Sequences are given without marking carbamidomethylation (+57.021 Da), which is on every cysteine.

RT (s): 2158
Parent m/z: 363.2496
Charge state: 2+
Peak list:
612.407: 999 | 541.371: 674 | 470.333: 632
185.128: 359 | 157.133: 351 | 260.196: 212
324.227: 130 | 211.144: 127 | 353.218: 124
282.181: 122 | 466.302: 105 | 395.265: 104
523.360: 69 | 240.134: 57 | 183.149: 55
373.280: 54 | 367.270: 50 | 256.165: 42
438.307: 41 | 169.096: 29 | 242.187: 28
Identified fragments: 260.196 y2 +LK; 373.280 y3 +L; 541.371 y5 +PA; 612.407 y6 +A; 185.128 b2 +IA; 282.181 b3 +P; 353.218 b4 +A; 466.302 b5 +L; 242.187 y2-H2O; 157.133 a2; 438.307 a5; 169.096 int. AP; 240.134 int. APA; 395.265 int. PALL
Top hit: IAPALLK
Chance of being right: 95%
Alternative assignments: -
Mods: none
Elemental formula: C35H64N8O8
Bonds covered: 5 of 6
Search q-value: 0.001
Neutral mass: 724.485 Da
Residues whose order the peaks leave open: L6-K7

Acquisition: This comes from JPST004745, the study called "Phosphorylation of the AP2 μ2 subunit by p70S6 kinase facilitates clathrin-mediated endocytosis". This sample is of Rattus rattus origin. Proteins were subjected to digestion with trypsin. The instrument was LTQ Orbitrap Elite.